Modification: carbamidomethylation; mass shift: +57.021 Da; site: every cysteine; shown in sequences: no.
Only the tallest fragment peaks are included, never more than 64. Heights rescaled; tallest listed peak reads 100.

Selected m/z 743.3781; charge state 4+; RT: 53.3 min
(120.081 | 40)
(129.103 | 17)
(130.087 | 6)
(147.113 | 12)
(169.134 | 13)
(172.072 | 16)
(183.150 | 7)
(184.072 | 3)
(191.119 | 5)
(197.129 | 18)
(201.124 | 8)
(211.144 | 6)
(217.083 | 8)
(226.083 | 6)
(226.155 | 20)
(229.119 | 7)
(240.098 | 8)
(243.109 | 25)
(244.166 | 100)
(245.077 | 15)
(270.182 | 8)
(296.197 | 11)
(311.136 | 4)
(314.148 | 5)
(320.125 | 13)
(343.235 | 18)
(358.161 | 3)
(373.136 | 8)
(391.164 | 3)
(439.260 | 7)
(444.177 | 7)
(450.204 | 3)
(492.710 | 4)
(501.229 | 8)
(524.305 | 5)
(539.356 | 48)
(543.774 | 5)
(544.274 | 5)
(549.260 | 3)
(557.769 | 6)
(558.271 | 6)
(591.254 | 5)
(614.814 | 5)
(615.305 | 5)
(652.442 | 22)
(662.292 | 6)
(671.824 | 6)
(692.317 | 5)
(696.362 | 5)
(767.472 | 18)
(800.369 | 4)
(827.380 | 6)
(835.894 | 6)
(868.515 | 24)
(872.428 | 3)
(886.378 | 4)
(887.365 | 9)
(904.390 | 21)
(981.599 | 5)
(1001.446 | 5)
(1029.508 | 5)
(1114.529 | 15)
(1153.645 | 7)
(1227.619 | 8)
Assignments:
147.113  y1
244.166  y2
343.235  y3
539.356  y5
270.182  y5++
652.442  y6
767.472  y7
868.515  y8
981.599  y9
1153.645  y11
172.072  b2
243.109  b3
314.148  b4
692.317  b8
904.390  b10
1001.446  b11
501.229  b11++
1114.529  b12
557.769  b12++
1227.619  b13
671.824  b14++
800.369  b16++
835.894  b17++
129.103  y1-H2O
130.087  y1-NH3
226.155  y2-H2O
226.083  b3-NH3
886.378  b10-H2O
887.365  b10-NH3
492.710  b11-NH3++
549.260  b12-NH3++
827.380  b17-NH3++
169.134  int. PV-CO
183.150  int. PL-CO
197.129  int. PV
201.124  int. LD-CO
211.144  int. PL
217.083  int. TD
229.119  int. LD
245.077  int. DE
296.197  int. PVV
320.125  int. FGD
358.161  int. LDE
373.136  int. DEQ
391.164  int. AFGD
439.260  int. DPLL
444.177  int. DEQA
696.362  int. PLLDEQ
120.081  imm(F)
558.271  b12++ 13C
Peptide call: NGAAGPHSPDPLLDEQAFGDLTDLPVVPK
Probability: 99%
Modified residues: none
Calculated mass: 2969.4771 Da
Error: +2.1 ppm
From protein: Cdc42 effector protein 4 (CDC42EP4, Q9H3Q1)
Location: 167-195
Species: Homo sapiens

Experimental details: The sample was prepared from Homo sapiens. Digestion protease: trypsin. Fragmentation was done with HCD.